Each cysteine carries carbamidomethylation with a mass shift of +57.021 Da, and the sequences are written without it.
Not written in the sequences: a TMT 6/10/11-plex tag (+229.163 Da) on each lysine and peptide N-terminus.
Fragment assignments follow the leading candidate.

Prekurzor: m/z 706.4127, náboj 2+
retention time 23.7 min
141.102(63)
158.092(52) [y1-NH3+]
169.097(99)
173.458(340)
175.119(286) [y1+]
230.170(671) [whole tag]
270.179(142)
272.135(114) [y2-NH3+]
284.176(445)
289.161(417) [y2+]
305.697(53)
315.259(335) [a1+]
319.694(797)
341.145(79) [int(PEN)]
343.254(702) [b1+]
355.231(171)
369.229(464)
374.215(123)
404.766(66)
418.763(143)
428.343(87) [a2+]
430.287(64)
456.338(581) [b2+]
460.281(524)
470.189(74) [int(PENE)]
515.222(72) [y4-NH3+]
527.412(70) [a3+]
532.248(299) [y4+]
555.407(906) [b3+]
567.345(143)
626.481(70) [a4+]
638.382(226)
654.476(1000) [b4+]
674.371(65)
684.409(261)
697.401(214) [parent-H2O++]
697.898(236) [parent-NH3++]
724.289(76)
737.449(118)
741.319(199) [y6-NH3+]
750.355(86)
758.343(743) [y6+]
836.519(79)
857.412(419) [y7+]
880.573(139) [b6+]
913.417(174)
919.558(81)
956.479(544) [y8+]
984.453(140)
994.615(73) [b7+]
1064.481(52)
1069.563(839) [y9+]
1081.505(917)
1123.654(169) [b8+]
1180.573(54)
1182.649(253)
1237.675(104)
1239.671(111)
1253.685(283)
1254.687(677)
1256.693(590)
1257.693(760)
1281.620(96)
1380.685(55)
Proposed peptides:
* LLVVPENENR | 0.99
Formula: C59[13C]4H107N16[15N]O19
Bonds covered: 8 of 9
Organism: Homo sapiens

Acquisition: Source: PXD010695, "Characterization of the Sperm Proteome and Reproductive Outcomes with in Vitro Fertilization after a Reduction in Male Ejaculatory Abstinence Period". The sample material stems from Homo sapiens. The sample: material: sperm from semen; clinical group: normal. The proteins underwent trypsin digestion. Instrument = Orbitrap Fusion; fragmentation = HCD.